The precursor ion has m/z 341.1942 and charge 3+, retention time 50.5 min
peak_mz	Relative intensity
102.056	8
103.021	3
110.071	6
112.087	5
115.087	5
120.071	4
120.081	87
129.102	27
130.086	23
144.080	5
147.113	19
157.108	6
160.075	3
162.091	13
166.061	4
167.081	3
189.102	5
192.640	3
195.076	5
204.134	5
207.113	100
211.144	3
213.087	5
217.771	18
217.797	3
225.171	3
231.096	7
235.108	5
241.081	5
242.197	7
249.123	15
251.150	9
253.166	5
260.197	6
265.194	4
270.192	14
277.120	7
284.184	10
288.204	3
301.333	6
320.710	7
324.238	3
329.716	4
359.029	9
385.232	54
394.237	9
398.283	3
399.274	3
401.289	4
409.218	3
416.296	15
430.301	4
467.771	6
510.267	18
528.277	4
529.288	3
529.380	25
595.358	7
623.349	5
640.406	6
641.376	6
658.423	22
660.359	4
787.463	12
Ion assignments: immonium E (102.056), immonium R-NH3 (112.087), immonium F (120.081), y1-H2O+ (129.102), y1-NH3+ (130.086), y1+ (147.113), a2+ (207.113), b2+ (235.108), int LR-CO (242.197), int FE-CO (249.123), y2+ (260.197), y4++ (265.194), int LR (270.192), int FE (277.120), y5-H2O++ (320.710), y5++ (329.716), y6-H2O++ (385.232), y6++ (394.237), y3-NH3+ (399.274), y3+ (416.296), y7++ (467.771), int EELR (528.277), y4+ (529.380), y5-H2O+ (640.406), y5+ (658.423), y6+ (787.463)
Rank 1: SFEELRLK (secure)
Modified residues: none; Bond coverage: 7 of 7; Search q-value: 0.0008; Observed mass: 1020.561 Da; Stretches of unproven order: none

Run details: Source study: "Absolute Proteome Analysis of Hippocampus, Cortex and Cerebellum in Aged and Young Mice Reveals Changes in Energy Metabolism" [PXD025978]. Source species: Mus musculus. Sample conditions: strain: C57BL/10J; extract: SDS lysate, MED FASP LysC and trypsin digest. Protease for the digest: trypsin. Fragmentation was carried out by HCD, with Q Exactive HF as the instrument.